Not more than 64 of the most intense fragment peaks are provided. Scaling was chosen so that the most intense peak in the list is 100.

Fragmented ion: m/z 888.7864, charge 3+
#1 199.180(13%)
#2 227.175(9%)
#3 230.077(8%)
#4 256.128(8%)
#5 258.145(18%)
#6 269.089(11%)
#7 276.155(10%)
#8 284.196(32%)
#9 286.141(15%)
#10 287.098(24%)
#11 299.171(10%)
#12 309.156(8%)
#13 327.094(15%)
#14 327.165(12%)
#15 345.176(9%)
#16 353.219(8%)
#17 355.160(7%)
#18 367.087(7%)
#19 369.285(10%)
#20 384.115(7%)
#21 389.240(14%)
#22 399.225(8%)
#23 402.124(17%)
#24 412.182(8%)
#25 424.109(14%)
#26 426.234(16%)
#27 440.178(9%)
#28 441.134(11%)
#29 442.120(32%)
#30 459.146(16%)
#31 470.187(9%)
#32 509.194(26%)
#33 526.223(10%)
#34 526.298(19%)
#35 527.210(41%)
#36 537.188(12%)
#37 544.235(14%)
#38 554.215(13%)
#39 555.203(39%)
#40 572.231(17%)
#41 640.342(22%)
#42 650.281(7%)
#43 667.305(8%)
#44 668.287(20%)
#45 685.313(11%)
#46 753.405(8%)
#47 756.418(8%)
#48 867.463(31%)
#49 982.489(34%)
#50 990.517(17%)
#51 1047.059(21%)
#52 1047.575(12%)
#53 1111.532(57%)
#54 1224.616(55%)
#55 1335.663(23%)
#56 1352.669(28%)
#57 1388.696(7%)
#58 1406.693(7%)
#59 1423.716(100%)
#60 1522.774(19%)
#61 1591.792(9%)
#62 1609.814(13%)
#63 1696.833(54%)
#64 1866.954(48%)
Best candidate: DGNDGILIGISSVAQLEDNLNHLEK
Posterior probability: 0.99
Elemental formula: C113H186N32O42
Theoretical neutral mass: 2663.3402 Da
Precursor error: -1.1 ppm
Matched intensity: 78%
Bond coverage: 19 of 24
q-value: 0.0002
Labelled peaks:
| m/z | ion |
|---|---|
| 1423.716 | y12 |
| 1111.532 | y9 |
| 1224.616 | y10 |
| 1696.833 | y15 |
| 1866.954 | y17 |
| 555.203 | b6-NH3 |
| 982.489 | y8 |
| 442.120 | b5-NH3 |
| 284.196 | int GIL |
| 867.463 | y7 |
| 1352.669 | y11 |
| 287.098 | b3 |
| 1335.663 | y11-NH3 |
| 640.342 | y5 |
| 1047.059 | y19++ |
| 668.287 | b7-NH3 |
| 1522.774 | y13 |
| 526.298 | y4 |
| 258.145 | y2-H2O |
| 990.517 | y18++ |
| 572.231 | b6 |
| 402.124 | b4 |
| 459.146 | b5 |
| 286.141 | int DGI |
| 544.235 | a6 |
| 389.240 | y3 |
| 554.215 | b6-H2O |
| 1609.814 | y14 |
| 199.180 | int IL-CO |
| 269.089 | b3-H2O |
| 441.134 | b5-H2O |
| 685.313 | b7 |
| 276.155 | y2 |
| 299.171 | int VAQ |
| 345.176 | int GISS |
| 1591.792 | y14-H2O |
| 227.175 | int IL |
| 230.077 | int ND |
| 399.225 | int DGIL |
| 667.305 | b7-H2O |
| 1406.693 | y12-NH3 |
| 384.115 | b4-H2O |

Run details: Organism of origin: Verticillium dahliae JR2. The sample: strain: JR2; material: mycelium; medium: simulated xylem medium; time: 2 days; extract: GFP pull-down eluate. Protease: trypsin. These spectra were measured on Q Exactive HF. The software merged each recognised isotope cluster into one peak at charge 1.